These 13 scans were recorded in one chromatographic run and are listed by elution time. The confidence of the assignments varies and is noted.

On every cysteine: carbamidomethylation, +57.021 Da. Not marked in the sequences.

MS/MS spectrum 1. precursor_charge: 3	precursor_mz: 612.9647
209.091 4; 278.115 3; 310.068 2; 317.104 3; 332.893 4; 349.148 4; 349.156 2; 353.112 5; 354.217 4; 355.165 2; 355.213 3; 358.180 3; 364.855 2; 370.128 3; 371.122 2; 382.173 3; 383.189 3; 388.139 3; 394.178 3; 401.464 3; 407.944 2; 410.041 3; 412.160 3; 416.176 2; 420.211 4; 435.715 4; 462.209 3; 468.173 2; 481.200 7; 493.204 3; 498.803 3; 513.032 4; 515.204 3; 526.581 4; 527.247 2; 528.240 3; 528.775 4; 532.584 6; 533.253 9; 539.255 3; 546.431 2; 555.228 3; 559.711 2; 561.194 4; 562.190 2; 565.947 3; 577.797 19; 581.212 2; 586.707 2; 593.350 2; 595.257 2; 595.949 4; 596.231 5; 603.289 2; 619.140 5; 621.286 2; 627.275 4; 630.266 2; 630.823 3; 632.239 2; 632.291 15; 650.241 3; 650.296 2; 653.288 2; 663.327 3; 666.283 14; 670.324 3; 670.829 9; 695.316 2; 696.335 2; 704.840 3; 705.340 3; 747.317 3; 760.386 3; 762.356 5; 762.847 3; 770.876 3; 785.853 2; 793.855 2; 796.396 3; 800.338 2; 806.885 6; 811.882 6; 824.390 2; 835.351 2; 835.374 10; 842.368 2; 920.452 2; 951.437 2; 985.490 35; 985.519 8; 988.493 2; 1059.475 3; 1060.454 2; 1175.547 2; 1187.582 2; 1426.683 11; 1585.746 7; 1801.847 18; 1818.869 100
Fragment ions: 420.211 (y4); 632.291 (y6 +PD); 760.386 (y7 +K); 985.490 (y9 +PQ); 528.775 (y10^2 +A); 670.324 (y13^2 +DAP); 1426.683 (y14 +S); 770.876 (y15^2 +N); 603.289 (b12^2); 435.715 (y8-H2O^2); 704.840 (y14-H2O^2); 705.340 (y14-NH3^2); 762.356 (y15-NH3^2); 209.091 (b2-NH3); 394.178 (b4-NH3); 481.200 (b5-NH3); 595.257 (b6-H2O); 596.231 (b6-NH3); 666.283 (b7-H2O); 835.351 (b9-NH3); 1059.475 (b11-H2O); 1060.454 (b11-NH3); 1187.582 (b12-H2O); 1585.746 (b16-H2O); 793.855 (b16-NH3^2); 354.217 (internal PQK); 355.165 (internal DAPA)
Assignment: QPANSDAPAPQKPDADSK
Reliability: very likely, 90%
Also possible: none in contention
Bond coverage: 8 of 17; Source protein: Acetyl-coenzyme A carboxylase carboxyl transferase subunit beta (accD, Q57AF3)

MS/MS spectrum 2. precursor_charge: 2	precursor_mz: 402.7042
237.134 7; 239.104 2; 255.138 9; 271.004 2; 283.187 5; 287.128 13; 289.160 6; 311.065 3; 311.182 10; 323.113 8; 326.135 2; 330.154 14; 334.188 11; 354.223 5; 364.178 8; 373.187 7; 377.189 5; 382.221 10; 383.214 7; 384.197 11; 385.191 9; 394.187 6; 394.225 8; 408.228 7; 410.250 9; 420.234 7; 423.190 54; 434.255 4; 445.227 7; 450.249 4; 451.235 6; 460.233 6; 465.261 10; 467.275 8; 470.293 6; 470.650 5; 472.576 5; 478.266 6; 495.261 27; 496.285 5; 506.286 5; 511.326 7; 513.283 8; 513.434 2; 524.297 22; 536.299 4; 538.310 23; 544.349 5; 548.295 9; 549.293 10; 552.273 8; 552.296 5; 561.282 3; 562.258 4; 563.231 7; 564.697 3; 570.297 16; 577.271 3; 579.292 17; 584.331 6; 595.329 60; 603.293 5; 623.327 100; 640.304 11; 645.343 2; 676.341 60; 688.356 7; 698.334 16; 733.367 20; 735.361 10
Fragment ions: 239.104 (y2 +GY); 326.135 (y3 +S); 423.190 (y4 +P); 579.292 (y5 +R); 676.341 (y6 +P); 733.367 (y7 +G); 382.221 (b4); 623.327 (b7 +PSG); 561.282 (y5-H2O); 562.258 (y5-NH3); 548.295 (b6-H2O); 595.329 (a7); 394.187 (parent-NH3^2); 311.182 (internal GPR)
Assignment: AGPRPSGY
Reliability: near certain, 99%
Also possible: none in contention
Bond coverage: 7 of 7; Source protein: PepSY domain-containing protein (BruAb2_0048, Q57A35)

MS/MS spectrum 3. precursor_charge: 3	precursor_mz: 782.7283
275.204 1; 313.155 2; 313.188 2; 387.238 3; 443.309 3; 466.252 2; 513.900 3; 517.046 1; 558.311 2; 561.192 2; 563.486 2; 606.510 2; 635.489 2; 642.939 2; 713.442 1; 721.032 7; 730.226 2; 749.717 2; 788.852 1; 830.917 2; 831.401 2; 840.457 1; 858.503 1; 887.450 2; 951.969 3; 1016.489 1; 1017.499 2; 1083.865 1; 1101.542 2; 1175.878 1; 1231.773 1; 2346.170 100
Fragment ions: 275.204 (y2 +KK); 858.503 (y8); 558.311 (y11^2 +DAA); 830.917 (y16^2); 887.450 (y17^2 +L); 951.969 (y18^2 +E); 1016.489 (y19^2 +E); 840.457 (b8-H2O); 2346.170 (parent)
Assignment: VSKEELTAEDEDAASEAKPAKK
Reliability: very likely, 90%
Also possible: none in contention
Bond coverage: 7 of 21; Source protein: Trigger factor (tig, Q57DK9)

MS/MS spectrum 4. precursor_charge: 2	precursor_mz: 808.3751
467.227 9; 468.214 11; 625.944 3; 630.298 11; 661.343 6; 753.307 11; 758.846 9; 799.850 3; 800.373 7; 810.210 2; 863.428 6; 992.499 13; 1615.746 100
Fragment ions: 863.428 (y8); 992.499 (y9 +E); 758.846 (y13^2); 753.307 (b6); 661.343 (y6-NH3); 799.850 (parent-NH3^2); 1615.746 (parent)
Assignment: VEEHEEGQSAMLTR
Reliability: toss-up, 60%
Also possible: none in contention

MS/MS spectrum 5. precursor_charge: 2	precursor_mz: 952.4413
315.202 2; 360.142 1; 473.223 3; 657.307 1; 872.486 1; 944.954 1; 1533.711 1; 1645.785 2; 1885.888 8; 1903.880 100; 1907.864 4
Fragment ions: 315.202 (y3 +PAK); 872.486 (y9); 1645.785 (y16); 473.223 (b4); 1903.880 (parent)
Assignment: EELTAEDEDAASEAKPAK
Reliability: toss-up, 60%
Also possible: none in contention

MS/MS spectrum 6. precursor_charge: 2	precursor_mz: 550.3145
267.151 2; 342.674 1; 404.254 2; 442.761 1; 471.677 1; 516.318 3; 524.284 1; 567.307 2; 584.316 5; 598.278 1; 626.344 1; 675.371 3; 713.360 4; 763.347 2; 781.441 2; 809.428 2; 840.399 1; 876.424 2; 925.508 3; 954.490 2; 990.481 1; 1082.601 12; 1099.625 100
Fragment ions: 516.318 (y4); 584.316 (b5); 713.360 (b6 +E); 925.508 (b8 +LV); 809.428 (b7-NH3); 1099.625 (parent)
Assignment: RLQADELVR
Reliability: very likely, 90%
Also possible: none in contention
Bond coverage: 3 of 8; Source protein: DgoK, 2-dehydro-3-deoxygalactonokinase (dgoK, Q579F6)

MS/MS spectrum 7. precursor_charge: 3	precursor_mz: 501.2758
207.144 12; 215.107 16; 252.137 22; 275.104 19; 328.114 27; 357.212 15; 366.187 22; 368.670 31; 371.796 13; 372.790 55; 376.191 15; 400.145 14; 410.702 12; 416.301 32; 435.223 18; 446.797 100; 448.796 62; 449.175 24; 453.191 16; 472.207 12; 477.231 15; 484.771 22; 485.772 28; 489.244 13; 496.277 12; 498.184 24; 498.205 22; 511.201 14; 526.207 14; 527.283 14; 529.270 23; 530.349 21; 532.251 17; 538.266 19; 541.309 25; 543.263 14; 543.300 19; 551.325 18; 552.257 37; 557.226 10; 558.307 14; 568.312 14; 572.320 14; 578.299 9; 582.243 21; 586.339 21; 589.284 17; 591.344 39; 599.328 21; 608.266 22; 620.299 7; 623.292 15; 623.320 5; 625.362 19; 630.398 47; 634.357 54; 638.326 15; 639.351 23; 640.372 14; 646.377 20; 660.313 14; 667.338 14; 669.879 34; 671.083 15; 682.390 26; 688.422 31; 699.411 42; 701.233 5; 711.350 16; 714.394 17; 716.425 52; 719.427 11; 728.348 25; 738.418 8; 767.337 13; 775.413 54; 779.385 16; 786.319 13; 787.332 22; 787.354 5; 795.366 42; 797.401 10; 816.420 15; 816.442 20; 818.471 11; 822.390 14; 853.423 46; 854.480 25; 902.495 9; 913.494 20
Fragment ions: 416.301 (y3 +IKR); 630.398 (y5 +VD); 854.480 (y7 +HS); 484.771 (y9^2 +GG); 541.309 (y10^2 +I); 634.357 (y12^2 +SV); 669.879 (y13^2 +A); 699.411 (y6-H2O); 625.362 (y12-H2O^2)
Assignment: YASVIGGHSVDIKR
Reliability: near certain, 99%
Also possible: none in contention
Bond coverage: 7 of 13; Source protein: SPOR domain-containing protein (BruAb1_0890, Q57DM9)

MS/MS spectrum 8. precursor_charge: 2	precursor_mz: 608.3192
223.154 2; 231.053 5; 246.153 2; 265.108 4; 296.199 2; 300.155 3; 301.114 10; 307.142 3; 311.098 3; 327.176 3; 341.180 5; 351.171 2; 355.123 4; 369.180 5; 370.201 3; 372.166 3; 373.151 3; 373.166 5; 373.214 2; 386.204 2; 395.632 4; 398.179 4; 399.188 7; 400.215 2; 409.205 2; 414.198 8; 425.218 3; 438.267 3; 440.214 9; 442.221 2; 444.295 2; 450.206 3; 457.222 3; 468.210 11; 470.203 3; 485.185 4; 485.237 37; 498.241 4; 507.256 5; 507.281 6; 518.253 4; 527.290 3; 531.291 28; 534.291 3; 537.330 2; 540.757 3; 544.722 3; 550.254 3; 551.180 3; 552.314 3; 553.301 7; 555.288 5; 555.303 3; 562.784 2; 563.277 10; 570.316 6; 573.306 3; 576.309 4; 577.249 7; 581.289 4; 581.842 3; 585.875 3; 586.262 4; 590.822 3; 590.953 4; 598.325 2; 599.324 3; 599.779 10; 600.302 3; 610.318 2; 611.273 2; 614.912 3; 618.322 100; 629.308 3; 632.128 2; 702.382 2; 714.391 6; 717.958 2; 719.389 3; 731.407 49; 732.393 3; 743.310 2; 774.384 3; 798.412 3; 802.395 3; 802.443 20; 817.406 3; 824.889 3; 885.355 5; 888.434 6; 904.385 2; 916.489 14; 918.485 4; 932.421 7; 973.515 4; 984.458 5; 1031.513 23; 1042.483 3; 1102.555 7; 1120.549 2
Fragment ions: 246.153 (y2 +AR); 531.291 (y5 +GEV); 618.322 (y6 +S); 731.407 (y7 +I); 802.443 (y8 +A); 916.489 (y9 +N); 1031.513 (y10 +D); 1102.555 (y11 +A); 300.155 (b3 +LAD); 414.198 (b4 +N); 485.237 (b5 +A); 598.325 (b6 +I); 507.256 (y10-H2O^2); 468.210 (b5-NH3); 581.289 (b6-NH3); 386.204 (a4); 301.114 (internal ADN)
Assignment: LADNAISGEVAR
Reliability: near certain, 99%
Also possible: none in contention
Bond coverage: 8 of 11; Source protein: Transcriptional regulator, ArsR family (BruAb1_1446, Q57C58)

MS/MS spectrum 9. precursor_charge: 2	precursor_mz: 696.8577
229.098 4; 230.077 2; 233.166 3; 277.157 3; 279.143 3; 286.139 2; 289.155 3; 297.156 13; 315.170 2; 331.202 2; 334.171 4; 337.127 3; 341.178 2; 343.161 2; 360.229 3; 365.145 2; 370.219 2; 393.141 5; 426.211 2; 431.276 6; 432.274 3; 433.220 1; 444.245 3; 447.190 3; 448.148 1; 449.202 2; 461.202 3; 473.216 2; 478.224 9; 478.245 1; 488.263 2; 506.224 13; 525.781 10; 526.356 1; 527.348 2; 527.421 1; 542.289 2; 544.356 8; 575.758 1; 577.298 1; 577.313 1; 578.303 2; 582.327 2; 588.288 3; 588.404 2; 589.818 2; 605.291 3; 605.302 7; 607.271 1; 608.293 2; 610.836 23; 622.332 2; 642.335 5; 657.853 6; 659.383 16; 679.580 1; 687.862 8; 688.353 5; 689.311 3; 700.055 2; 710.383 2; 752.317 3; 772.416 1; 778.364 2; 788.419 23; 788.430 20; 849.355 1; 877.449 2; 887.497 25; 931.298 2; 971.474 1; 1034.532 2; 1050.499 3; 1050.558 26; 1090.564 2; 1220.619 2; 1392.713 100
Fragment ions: 360.229 (y3 +GKR); 431.276 (y4 +A); 544.356 (y5 +I); 659.383 (y6 +D); 788.430 (y7 +E); 887.497 (y8 +V); 444.245 (y8^2); 1050.558 (y9 +Y); 525.781 (y9^2); 582.327 (y10^2 +I); 610.836 (y11^2 +G); 230.077 (b3 +GDG); 343.161 (b4 +I); 506.224 (b5 +Y); 605.291 (b6 +V); 849.355 (b8 +ED); 577.298 (a6); 687.862 (parent-H2O^2); 688.353 (parent-NH3^2); 1392.713 (parent); 286.139 (internal DGI); 449.202 (internal DGIY)
Assignment: GDGIYVEDIAGKR
Reliability: near certain, 99%
Also possible: none in contention
Bond coverage: 9 of 12; Source protein: Aminotransferase, class III (BruAb1_0186, Q57FI7)

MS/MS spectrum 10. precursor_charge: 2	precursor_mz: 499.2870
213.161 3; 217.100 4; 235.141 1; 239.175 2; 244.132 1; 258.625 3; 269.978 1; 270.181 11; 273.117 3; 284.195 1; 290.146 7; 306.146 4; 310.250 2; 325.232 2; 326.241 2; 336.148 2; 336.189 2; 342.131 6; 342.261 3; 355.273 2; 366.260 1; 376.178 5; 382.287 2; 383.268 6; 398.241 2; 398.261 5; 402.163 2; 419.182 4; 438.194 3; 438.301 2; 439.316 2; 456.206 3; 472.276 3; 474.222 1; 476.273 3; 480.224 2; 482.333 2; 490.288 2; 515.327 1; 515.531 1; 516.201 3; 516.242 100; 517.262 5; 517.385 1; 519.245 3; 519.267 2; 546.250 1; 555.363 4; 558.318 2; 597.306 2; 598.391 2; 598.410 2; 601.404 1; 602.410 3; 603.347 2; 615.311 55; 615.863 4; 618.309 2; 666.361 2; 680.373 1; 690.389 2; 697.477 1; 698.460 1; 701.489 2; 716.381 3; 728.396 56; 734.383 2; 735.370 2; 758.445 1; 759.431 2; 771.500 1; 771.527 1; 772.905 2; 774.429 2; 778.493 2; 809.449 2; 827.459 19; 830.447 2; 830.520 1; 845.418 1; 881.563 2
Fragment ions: 290.146 (y2 +DR); 419.182 (y3 +E); 516.242 (y4 +P); 258.625 (y4^2); 615.311 (y5 +V); 728.396 (y6 +L); 827.459 (y7 +V); 270.181 (b3 +GLV); 383.268 (b4 +L); 482.333 (b5 +V); 273.117 (y2-NH3); 402.163 (y3-NH3); 597.306 (y5-H2O); 809.449 (y7-H2O); 355.273 (a4); 490.288 (parent-H2O^2); 213.161 (internal LV); 342.131 (internal PED)
Assignment: GLVLVPEDR
Reliability: near certain, 99%
Also possible: none in contention
Bond coverage: 6 of 8; Source protein: RbsA-3, ribose ABC transporter, ATP-binding protein (rbsA-3, Q578Y2)

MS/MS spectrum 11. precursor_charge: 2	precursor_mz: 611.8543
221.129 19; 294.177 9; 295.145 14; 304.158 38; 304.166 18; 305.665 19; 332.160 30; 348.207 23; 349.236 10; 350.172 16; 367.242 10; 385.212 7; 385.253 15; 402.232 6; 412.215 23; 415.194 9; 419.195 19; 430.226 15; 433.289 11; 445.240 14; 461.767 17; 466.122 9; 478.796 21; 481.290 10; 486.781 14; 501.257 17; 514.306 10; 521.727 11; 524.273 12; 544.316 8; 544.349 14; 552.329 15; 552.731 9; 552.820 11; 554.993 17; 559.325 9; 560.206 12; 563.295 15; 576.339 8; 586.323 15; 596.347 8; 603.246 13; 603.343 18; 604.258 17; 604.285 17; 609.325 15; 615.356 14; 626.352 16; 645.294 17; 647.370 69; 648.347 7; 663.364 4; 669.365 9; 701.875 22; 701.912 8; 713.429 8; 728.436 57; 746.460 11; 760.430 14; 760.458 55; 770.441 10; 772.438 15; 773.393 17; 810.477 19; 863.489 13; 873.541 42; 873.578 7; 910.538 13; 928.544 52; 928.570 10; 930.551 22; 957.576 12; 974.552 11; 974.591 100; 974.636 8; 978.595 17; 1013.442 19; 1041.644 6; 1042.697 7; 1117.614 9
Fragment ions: 647.370 (y6); 760.458 (y7 +I); 873.541 (y8 +L); 974.591 (y9 +T); 350.172 (b3 +TFT); 576.339 (b5 +LI); 478.796 (y9-H2O^2); 552.329 (y10-H2O^2); 552.820 (y10-NH3^2); 332.160 (b3-H2O); 221.129 (a2); 603.343 (parent-NH3^2)
Assignment: TFTLITNTLAK
Reliability: very likely, 90%
Also possible: none in contention
Bond coverage: 4 of 10; Source protein: PepF, oligoendopeptidase F (pepF, Q57A02)

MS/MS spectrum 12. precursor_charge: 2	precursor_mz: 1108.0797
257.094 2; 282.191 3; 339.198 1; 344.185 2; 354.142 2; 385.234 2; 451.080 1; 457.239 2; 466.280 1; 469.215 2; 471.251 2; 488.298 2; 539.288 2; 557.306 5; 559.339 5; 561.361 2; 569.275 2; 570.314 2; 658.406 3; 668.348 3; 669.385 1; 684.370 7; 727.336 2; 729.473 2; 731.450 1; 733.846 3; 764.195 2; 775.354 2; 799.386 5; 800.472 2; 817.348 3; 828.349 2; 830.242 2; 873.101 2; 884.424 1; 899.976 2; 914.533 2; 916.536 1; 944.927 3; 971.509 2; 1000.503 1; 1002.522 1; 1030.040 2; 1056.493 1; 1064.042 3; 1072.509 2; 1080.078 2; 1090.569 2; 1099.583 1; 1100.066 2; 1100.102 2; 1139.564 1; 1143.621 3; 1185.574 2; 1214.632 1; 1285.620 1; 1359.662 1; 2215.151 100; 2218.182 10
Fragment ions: 488.298 (y4); 559.339 (y5 +A); 658.406 (y6 +V); 800.472 (y8 +AA); 914.533 (y9 +N); 1143.621 (y12 +SAA); 1030.040 (y22^2); 471.251 (b6); 684.370 (b8 +NV); 799.386 (b9 +D); 1072.509 (b12 +TTA); 1099.583 (parent-NH3^2)
Assignment: GVGAVSNVDTTASAANAAVALVEK
Reliability: very likely, 90%
Also possible: none in contention
Bond coverage: 10 of 23; Source protein: Uncharacterized protein (BruAb1_1095, Q57D48)

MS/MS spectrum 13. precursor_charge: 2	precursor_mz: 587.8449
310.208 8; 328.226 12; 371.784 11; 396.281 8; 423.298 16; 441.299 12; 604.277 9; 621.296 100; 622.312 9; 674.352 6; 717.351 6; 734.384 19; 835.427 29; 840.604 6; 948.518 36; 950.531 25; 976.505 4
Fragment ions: 621.296 (y5); 734.384 (y6 +L); 835.427 (y7 +T); 948.518 (y8 +L); 441.299 (b4); 604.277 (y5-NH3); 717.351 (y6-NH3); 423.298 (b4-H2O)
Assignment: ILLTLPYEGR
Reliability: very likely, 90%
Also possible: none in contention
Bond coverage: 4 of 9; Source protein: ADP/GDP-polyphosphate phosphotransferase (BruAb1_0323, Q57F61)

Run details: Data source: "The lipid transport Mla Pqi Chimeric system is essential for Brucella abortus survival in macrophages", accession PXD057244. Species sampled: Brucella abortus. Conditions of this sample: material: cell lysate; extract: Strep-tag affinity pull-down of MpcA (MagStrep XT beads). The peptides result from digestion with trypsin. The instrument was timsTOF Pro.